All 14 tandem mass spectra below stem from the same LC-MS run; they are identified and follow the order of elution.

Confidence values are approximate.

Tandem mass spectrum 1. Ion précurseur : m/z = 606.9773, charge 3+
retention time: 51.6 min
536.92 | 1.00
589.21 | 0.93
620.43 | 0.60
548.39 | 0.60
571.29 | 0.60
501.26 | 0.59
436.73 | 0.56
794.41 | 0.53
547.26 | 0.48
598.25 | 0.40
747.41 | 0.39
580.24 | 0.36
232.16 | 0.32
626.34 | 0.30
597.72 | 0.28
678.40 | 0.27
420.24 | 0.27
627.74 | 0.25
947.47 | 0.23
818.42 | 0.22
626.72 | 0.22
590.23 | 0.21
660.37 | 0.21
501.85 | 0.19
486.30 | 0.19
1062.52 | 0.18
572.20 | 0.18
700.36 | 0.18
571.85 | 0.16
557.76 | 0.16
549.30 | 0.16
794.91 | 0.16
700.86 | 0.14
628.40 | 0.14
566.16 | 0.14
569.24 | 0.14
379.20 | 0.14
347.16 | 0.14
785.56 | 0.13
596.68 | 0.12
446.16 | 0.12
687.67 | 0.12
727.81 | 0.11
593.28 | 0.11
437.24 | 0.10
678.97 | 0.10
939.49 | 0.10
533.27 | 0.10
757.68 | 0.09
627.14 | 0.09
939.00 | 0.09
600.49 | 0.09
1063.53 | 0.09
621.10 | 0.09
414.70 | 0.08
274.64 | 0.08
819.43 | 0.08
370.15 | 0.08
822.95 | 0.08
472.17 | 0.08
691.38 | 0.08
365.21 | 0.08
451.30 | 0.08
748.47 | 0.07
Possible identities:
* (+304.21)-DISHDEASITVDGR - confident
Bond coverage: 13 of 13
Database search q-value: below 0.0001
Annotation:
y2	232.16
y3	347.16
y4	446.16
y5	547.26
y6	660.37
y7	747.41
y8	818.42
y9	947.47
y10	1062.52
y11(2+)	600.49
y13(2+)	700.36
b1	420.24
b2	533.27
b3	620.43
b4(2+)	379.20
b5(2+)	436.73
b6(2+)	501.26
b7(2+)	536.92
b8(2+)	580.24
b10(2+)	687.67
b12(2+)	794.41
b13(2+)	822.95
y7-H2O(2+)	365.21
b8-H2O(2+)	571.29
b10-H2O(2+)	678.40
b12-H2O(2+)	785.56
y7 M+1	748.47
y8 M+1	819.43
y10 M+1	1063.53

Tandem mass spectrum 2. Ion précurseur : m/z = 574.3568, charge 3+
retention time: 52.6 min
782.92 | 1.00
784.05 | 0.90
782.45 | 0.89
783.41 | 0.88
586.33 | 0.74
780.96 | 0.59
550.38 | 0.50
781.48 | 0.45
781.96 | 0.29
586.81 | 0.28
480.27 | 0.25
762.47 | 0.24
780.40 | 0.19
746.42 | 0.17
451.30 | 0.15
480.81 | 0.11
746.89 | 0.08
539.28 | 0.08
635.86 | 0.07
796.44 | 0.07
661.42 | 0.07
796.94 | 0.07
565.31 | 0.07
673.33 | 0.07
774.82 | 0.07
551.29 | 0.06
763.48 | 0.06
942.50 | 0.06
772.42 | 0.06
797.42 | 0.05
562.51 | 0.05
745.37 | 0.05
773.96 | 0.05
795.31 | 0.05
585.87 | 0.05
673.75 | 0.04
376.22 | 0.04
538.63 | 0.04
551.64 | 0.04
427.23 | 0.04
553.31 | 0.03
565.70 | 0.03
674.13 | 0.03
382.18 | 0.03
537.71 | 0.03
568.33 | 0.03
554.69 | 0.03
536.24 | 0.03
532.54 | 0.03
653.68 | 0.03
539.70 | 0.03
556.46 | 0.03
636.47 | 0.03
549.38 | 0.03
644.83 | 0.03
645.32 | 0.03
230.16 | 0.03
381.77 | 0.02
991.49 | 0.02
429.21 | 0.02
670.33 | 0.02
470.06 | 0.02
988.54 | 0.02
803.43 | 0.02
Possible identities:
* (+304.21)-ASVVAARPDVK(+304.21) - confident
Bond coverage: 6 of 10
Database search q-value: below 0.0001
Annotation:
y1	451.30
y2	550.38
y4	762.47
b1	376.22
b4	661.42
b6	803.43
b7(2+)	480.27
b9(2+)	586.33
b10(2+)	635.86
y2 M+1	551.29
y4 M+1	763.48

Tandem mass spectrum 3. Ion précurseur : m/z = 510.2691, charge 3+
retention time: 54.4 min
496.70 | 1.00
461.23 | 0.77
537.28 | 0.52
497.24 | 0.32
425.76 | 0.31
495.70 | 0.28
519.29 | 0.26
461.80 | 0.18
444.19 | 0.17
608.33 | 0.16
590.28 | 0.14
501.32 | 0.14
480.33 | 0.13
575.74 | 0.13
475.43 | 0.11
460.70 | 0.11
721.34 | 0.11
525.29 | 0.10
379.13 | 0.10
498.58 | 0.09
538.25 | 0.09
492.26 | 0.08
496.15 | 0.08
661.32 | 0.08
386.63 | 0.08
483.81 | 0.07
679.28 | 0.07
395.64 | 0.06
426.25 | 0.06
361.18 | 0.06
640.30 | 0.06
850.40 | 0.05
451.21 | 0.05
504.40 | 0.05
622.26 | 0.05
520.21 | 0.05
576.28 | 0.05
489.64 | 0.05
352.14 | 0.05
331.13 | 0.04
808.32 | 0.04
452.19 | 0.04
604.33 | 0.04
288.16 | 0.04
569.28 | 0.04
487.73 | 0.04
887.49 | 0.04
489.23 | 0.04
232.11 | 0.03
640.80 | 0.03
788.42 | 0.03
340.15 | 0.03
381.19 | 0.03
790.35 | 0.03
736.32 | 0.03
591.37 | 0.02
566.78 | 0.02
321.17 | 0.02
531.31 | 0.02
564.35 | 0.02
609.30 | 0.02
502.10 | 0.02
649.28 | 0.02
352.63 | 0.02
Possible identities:
* (+304.21)-TESVEAAGTFGR - confident
Bond coverage: 8 of 11
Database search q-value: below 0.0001
Annotation:
y2	232.11
y3	379.13
y4	480.33
y5	537.28
y6	608.33
y7	679.28
y7(2+)	340.15
y8	808.32
b3	622.26
b4	721.34
b5	850.40
b5(2+)	425.76
b6(2+)	461.23
b7(2+)	496.70
b8(2+)	525.29
b9(2+)	575.74
y5-H2O	519.29
y6-H2O	590.28
b3-H2O	604.33
y5 M+1	538.25
y6-H2O M+1	591.37
y6 M+1	609.30

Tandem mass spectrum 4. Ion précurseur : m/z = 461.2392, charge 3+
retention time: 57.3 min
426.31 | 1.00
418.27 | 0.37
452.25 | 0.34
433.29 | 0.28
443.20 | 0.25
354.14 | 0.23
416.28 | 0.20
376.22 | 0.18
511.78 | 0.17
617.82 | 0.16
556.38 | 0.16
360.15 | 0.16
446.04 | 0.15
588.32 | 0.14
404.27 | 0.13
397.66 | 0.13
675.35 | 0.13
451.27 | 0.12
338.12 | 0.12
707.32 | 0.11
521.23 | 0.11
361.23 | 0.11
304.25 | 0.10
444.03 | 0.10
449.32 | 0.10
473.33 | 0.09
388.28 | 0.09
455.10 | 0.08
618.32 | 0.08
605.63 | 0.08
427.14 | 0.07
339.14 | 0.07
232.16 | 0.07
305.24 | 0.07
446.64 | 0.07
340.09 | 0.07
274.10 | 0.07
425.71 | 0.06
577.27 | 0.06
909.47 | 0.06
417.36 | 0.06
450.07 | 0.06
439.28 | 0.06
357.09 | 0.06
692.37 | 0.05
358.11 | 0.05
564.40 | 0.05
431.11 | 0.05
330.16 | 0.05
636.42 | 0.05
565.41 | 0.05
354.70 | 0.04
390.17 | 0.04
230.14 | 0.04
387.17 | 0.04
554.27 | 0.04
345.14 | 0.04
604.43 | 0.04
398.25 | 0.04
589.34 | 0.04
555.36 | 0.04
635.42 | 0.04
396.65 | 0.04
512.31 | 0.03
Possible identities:
* (+304.21)-ESWSDLQGR - probable
Bond coverage: 6 of 8
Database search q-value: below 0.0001
Annotation:
y2	232.16
y3	360.15
y4	473.33
y5	588.32
y6	675.35
y6(2+)	338.12
b2	521.23
b3	707.32
b4(2+)	397.66
b5	909.47
b6(2+)	511.78
y5 M+1	589.34

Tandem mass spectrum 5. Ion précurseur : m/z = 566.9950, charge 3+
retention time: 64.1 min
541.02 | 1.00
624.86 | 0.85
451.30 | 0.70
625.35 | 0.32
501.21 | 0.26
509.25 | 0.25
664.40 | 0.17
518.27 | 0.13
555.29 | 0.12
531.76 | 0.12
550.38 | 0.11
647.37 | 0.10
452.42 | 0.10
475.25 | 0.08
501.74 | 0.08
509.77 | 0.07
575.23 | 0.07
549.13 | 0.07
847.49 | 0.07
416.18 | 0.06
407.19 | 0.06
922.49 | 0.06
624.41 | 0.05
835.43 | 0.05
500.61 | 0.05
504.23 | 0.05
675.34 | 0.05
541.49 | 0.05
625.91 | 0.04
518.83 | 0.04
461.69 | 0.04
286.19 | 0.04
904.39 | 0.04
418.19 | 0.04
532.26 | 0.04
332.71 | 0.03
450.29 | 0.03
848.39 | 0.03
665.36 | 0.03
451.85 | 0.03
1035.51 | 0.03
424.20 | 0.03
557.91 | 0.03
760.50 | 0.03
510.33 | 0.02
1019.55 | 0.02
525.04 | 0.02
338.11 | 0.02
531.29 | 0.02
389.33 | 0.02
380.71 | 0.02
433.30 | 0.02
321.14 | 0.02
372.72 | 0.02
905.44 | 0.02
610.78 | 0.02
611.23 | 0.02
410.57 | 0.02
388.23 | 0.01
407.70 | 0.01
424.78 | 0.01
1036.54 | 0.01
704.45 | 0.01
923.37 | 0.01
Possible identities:
* (+304.21)-QIEC(+57.02)SLNVK(+304.21) - confident
Bond coverage: 6 of 8
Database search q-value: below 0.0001
Annotation:
y1	451.30
y2	550.38
y3	664.40
y3(2+)	332.71
y4(2+)	389.33
b3	675.34
b4	835.43
b4(2+)	418.19
b5	922.49
b5(2+)	461.69
b6	1035.51
b8(2+)	624.86
y4-NH3	760.50
y5-NH3	847.49
b6-H2O(2+)	509.25
b6(2+) or a2	518.27
a3 or y3-NH3	647.37
y3 M+1	665.36
y5-NH3 M+1	848.39
b5 M+1	923.37
b6 M+1	1036.54

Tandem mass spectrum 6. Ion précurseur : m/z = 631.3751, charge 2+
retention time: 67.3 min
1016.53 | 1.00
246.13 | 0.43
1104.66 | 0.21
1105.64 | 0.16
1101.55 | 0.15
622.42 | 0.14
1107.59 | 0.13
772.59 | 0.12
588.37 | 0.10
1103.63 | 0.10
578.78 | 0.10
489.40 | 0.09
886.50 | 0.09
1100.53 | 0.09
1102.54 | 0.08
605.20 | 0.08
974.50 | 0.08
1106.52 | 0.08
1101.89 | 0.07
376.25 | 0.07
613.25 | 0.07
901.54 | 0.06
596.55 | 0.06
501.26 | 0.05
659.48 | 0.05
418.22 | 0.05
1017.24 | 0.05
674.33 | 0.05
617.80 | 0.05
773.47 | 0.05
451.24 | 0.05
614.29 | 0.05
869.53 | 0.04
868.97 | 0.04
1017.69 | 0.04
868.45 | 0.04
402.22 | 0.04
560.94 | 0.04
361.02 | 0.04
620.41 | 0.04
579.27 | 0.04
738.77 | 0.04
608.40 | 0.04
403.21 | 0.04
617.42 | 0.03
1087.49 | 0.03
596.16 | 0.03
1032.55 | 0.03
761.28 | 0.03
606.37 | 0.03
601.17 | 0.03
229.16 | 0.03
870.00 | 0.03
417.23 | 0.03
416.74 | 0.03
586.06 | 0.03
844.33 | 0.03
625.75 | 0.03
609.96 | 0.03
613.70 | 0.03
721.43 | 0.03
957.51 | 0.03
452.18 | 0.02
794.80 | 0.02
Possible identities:
* (+304.21)-AIVAIEDAR - confident
Bond coverage: 7 of 8
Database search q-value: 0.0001
Annotation:
y2	246.13
y6	674.33
y8	886.50
b1	376.25
b2	489.40
b3	588.37
b4	659.48
b5	772.59
b6	901.54
b7	1016.53
y2-NH3	229.16
y8-H2O	868.45
y8-NH3	869.53
precursor-H2O(2+)	622.42

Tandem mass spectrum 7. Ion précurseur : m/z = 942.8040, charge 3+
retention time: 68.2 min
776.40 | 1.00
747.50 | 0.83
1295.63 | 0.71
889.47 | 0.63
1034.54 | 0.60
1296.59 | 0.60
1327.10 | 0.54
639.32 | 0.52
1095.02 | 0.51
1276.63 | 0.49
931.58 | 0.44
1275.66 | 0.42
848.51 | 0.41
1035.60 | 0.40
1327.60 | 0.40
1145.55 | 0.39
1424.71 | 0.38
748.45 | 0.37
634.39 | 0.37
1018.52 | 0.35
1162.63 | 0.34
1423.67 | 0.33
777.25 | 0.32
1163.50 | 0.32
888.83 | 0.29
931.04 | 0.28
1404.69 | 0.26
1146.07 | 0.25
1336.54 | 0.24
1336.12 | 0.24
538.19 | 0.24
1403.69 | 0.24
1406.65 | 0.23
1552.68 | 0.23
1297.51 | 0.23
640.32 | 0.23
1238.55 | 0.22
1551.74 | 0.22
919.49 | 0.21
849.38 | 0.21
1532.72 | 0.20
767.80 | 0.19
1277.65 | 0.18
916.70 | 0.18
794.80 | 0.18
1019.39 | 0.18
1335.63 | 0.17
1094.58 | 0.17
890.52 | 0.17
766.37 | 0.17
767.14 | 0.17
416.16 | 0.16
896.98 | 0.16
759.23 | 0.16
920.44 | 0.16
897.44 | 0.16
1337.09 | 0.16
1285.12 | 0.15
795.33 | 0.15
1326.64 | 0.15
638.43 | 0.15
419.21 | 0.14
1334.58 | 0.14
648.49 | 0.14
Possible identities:
* (+304.21)-NTNITADQLQQGGYEIHTTFDR - confident
Bond coverage: 16 of 21
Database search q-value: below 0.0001
Annotation:
y4	538.19
y5	639.32
y6	776.40
y7	889.47
y8	1018.52
y10	1238.55
y11	1295.63
y11(2+)	648.49
y12	1423.67
y13	1551.74
y15(2+)	896.98
b3	634.39
b4	747.50
b5	848.51
b6	919.49
b7	1034.54
b8	1162.63
b9	1275.66
b10	1403.69
b11(2+)	766.37
b12(2+)	794.80
b17(2+)	1095.02
b21(2+)	1327.10
y12-NH3	1406.65
b1 or y3-H2O	419.21
y5 M+1	640.32
b4 M+1	748.45
y6 M+1	777.25
b5 M+1	849.38
y7 M+1	890.52
y8 M+1	1019.39
b7 M+1	1035.60
y11 M+1	1296.59
b10 M+1	1404.69
y13 M+1	1552.68

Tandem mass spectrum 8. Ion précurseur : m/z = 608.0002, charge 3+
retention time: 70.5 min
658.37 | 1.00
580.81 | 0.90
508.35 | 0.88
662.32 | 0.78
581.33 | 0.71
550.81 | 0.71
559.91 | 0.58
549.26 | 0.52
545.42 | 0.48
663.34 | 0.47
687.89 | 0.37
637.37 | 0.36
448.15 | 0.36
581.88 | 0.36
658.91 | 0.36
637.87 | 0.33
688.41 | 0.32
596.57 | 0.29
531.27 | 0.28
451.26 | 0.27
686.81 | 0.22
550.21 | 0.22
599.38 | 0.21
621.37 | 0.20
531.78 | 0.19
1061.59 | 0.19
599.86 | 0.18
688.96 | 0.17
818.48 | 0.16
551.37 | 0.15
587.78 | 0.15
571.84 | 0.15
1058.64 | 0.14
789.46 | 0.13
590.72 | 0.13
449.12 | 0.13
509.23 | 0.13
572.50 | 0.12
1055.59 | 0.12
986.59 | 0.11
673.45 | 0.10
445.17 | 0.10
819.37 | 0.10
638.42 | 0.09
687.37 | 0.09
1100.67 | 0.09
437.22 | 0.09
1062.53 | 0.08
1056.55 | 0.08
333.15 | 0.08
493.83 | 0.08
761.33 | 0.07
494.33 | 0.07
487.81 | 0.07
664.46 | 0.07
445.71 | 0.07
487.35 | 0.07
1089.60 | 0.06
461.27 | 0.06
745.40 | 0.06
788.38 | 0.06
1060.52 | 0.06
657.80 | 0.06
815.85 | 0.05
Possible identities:
* (+304.21)-GVVLDTDGVITDSAR - confident
Bond coverage: 9 of 14
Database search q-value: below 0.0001
Annotation:
y3	333.15
y4	448.15
y5	549.26
y6	662.32
y7	761.33
y8	818.48
b2	461.27
b4	673.45
b5	788.38
b8	1061.59
b8(2+)	531.78
b9(2+)	580.81
b10(2+)	637.37
b11(2+)	687.89
b12(2+)	745.40
b7-H2O(2+)	493.83
b9-H2O(2+)	571.84
y4 M+1	449.12
y5 M+1	550.21
y8 M+1	819.37
b8 M+1	1062.53

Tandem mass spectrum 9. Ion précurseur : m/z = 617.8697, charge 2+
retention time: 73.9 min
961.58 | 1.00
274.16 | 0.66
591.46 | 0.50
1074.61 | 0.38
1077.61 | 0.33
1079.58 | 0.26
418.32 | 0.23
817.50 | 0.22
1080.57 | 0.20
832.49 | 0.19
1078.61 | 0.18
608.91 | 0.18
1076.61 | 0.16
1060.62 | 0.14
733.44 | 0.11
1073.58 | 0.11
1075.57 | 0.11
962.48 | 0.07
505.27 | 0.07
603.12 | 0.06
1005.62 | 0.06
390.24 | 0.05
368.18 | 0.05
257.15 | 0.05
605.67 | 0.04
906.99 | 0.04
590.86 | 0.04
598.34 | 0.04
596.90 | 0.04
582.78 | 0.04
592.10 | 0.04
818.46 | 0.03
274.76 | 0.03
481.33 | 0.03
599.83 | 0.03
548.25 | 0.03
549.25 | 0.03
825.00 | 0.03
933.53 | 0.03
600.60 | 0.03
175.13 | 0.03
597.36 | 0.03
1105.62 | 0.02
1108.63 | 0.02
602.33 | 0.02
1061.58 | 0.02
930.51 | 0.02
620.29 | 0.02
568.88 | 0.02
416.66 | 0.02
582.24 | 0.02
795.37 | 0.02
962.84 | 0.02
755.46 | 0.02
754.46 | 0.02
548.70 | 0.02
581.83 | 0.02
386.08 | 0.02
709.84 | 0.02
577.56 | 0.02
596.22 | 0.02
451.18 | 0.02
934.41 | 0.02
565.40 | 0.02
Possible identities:
* (+304.21)-ISDLVEVR - confident
Bond coverage: 7 of 7
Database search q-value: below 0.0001
Annotation:
y1	175.13
y2	274.16
y7	817.50
b1	418.32
b2	505.27
b3	620.29
b4	733.44
b5	832.49
b6	961.58
b7	1060.62
y2-NH3	257.15
y5-H2O	597.36
y5-NH3	598.34
b3-H2O	602.33
a1	390.24
a6	933.53
precursor-H2O(2+)	608.91
y7 M+1	818.46
b6 M+1	962.48
b7 M+1	1061.58

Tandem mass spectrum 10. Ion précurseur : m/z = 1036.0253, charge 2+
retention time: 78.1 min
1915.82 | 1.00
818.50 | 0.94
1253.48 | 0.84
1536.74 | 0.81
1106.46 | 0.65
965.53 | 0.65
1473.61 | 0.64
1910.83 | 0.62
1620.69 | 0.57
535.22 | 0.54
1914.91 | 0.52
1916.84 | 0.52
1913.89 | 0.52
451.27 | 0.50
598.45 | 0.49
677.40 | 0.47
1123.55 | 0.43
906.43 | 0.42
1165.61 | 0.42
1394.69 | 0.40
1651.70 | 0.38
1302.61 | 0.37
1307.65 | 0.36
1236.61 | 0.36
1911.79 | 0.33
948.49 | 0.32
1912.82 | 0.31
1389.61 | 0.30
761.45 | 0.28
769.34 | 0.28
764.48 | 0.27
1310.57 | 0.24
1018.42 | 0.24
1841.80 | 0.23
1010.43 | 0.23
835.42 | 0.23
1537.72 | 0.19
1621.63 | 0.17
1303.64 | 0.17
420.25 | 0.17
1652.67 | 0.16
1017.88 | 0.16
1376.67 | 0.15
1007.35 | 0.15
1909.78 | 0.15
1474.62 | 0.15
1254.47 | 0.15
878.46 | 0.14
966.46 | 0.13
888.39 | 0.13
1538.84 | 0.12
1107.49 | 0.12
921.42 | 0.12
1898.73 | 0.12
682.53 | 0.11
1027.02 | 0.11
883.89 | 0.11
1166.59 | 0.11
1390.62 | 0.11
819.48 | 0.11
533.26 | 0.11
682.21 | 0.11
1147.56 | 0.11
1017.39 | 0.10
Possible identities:
* (+304.21)-DDFSHEAFGYFK(+304.21) - confident
Bond coverage: 10 of 11
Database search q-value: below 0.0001
Annotation:
y1	451.27
y2	598.45
y3	761.45
y4	818.50
y5	965.53
y7	1165.61
y8	1302.61
y9	1389.61
y10	1536.74
y11	1651.70
b1	420.25
b2	535.22
b3	682.21
b4	769.34
b5	906.43
b7	1106.46
b8	1253.48
b9	1310.57
b10	1473.61
b11	1620.69
y5-NH3	948.49
y7-H2O	1147.56
b5-H2O	888.39
b6-H2O	1017.39
a5	878.46
precursor-H2O(2+)	1027.02
y4 M+1	819.48
y5 M+1	966.46
b7 M+1	1107.49
y7 M+1	1166.59
b8 M+1	1254.47
y8 M+1	1303.64
y9 M+1	1390.62
b10 M+1	1474.62
y10 M+1	1537.72
b11 M+1	1621.63
y11 M+1	1652.67

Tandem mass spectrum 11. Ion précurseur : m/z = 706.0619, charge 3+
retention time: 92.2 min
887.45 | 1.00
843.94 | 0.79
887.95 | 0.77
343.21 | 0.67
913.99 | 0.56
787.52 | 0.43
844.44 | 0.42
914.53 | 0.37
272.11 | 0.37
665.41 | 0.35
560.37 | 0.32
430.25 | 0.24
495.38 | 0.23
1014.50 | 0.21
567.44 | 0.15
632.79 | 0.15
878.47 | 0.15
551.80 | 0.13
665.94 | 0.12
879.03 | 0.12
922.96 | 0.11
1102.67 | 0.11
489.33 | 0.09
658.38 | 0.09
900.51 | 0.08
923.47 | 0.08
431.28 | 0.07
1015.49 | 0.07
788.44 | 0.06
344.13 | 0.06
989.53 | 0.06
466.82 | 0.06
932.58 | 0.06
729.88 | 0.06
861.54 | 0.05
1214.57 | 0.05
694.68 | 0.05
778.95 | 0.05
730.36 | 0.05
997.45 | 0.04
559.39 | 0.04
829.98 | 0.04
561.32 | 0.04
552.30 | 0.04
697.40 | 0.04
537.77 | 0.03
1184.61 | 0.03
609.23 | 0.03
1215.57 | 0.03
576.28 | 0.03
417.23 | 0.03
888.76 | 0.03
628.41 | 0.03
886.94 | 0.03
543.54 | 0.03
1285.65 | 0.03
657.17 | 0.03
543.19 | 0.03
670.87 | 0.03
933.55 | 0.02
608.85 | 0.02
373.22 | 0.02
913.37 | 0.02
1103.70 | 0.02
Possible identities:
* (+304.21)-AIAPGFAGINLEDISAPR - confident
Bond coverage: 13 of 17
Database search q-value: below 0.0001
Annotation:
y2	272.11
y3	343.21
y4	430.25
y6	658.38
y8	900.51
y9	1014.50
y11	1184.61
y12(2+)	628.41
y14(2+)	730.36
b2	489.33
b3	560.37
b6	861.54
b7	932.58
b8	989.53
b8(2+)	495.38
b9	1102.67
b9(2+)	551.80
b10(2+)	608.85
b11(2+)	665.41
b12(2+)	729.88
b14(2+)	843.94
b15(2+)	887.45
b16(2+)	922.96
y9-NH3	997.45
b15-H2O(2+)	878.47
b16-H2O(2+)	913.99
b13(2+) or y7	787.52
y4 M+1	431.28
b3 M+1	561.32
b7 M+1	933.55
y9 M+1	1015.49
b9 M+1	1103.70

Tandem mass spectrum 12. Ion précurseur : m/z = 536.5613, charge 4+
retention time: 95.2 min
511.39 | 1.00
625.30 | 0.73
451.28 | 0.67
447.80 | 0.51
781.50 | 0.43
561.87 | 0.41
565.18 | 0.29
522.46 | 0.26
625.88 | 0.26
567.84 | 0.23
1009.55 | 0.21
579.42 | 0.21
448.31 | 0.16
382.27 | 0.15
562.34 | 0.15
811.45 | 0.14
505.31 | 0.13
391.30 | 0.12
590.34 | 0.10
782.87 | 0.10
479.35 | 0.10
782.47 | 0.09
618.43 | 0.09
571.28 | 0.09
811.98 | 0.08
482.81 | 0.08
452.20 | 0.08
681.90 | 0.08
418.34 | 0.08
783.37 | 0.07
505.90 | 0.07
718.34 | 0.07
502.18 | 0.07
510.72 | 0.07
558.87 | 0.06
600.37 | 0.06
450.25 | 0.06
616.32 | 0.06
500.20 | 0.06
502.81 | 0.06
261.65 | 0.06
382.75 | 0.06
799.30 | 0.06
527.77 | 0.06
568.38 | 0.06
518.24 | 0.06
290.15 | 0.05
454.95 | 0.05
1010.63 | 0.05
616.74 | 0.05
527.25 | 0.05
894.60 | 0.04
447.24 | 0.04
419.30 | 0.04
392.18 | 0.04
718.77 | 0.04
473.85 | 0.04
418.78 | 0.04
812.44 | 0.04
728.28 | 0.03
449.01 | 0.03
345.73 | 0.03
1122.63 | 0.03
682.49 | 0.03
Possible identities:
* (+304.21)-ILSYLDIGQQEGAK(+304.21) - confident
Bond coverage: 11 of 13
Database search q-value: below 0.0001
Annotation:
y1	451.28
y2	522.46
y2(2+)	261.65
y3	579.42
y5(2+)	418.78
y6(2+)	482.81
y7(2+)	511.39
y8(2+)	567.84
y9(2+)	625.30
y10(2+)	681.90
b1	418.34
b3	618.43
b4	781.50
b4(2+)	391.30
b5	894.60
b5(2+)	447.80
b6	1009.55
b7	1122.63
b7(2+)	561.87
b11(2+)	782.87
b12(2+)	811.45
b3-H2O	600.37
y2-NH3 or b6(2+)	505.31
b8(2+) or a3	590.34
y1 M+1	452.20
b4 M+1	782.47
b6 M+1	1010.63

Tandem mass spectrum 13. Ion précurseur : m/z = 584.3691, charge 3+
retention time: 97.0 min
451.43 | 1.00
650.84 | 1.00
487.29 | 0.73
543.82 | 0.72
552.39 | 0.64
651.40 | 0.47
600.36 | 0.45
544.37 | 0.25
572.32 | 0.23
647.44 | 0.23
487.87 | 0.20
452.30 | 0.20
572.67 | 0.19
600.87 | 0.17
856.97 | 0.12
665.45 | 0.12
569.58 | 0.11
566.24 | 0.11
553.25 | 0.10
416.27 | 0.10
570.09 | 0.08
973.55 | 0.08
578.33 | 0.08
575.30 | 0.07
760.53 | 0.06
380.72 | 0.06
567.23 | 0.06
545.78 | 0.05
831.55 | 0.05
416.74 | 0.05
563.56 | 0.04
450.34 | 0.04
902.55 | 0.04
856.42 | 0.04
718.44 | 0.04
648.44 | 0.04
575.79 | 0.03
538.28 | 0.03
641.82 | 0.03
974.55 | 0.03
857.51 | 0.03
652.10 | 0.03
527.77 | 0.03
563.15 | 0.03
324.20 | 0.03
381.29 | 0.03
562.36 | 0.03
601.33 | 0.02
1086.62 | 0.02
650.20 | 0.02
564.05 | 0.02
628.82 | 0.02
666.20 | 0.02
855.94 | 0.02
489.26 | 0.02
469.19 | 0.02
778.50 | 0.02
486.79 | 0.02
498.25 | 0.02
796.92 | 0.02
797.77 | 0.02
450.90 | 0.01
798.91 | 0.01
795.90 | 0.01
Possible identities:
* (+304.21)-GELNIAALLTK(+304.21) - confident
Bond coverage: 7 of 10
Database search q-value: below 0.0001
Annotation:
y1	451.43
y2	552.39
y3	665.45
b4	718.44
b5	831.55
b6	902.55
b7	973.55
b7(2+)	487.29
b8	1086.62
b8(2+)	543.82
b9(2+)	600.36
b10(2+)	650.84
y3-H2O	647.44
y4-H2O	760.53
b5(2+) or y5-H2O(2+)	416.27
y1 M+1	452.30
y2 M+1	553.25
b7 M+1	974.55

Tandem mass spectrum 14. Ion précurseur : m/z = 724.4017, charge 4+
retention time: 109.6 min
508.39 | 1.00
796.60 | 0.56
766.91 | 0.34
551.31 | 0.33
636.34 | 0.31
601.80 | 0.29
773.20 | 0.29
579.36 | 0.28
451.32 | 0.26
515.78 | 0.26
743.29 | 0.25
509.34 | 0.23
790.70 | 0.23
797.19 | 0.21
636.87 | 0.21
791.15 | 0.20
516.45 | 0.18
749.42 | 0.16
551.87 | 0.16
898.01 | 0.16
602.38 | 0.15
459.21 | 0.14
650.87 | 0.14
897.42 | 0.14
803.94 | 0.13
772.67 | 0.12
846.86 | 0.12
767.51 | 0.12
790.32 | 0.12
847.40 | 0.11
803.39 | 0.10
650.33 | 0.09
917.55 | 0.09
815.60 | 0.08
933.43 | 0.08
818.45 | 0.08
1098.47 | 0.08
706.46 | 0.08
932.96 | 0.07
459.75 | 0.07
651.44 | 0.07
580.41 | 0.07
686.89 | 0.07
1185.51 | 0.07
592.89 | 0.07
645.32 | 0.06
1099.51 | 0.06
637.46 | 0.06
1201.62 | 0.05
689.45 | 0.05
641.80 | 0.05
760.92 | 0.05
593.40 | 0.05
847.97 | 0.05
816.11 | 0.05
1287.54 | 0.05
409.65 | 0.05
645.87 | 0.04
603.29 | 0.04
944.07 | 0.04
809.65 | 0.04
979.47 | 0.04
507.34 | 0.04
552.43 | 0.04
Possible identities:
* (+304.21)-EEALAVLATSDDDLLDVVAAAGK(+304.21) - probable
Bond coverage: 9 of 22
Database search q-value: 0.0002
Annotation:
y1	451.32
y2	508.39
y3	579.36
y4	650.33
y14(2+)	846.86
y15(2+)	897.42
y16(2+)	933.43
b5	818.45
b6	917.55
b8(2+)	551.31
b16-H2O(2+)	979.47
y13(2+) or y6-NH3	803.39
y2 M+1	509.34
y3 M+1	580.41

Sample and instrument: The sample is from Streptomyces formicae. Recorded for this sample: material: whole-cell biomass; medium: SFM agar; time: 5 days growth. The proteins were cleaved with trypsin. Fragment spectra were generated by CID and measured on Orbitrap Eclipse. Fragments were measured at unit resolution, so match them within 0.5 m/z.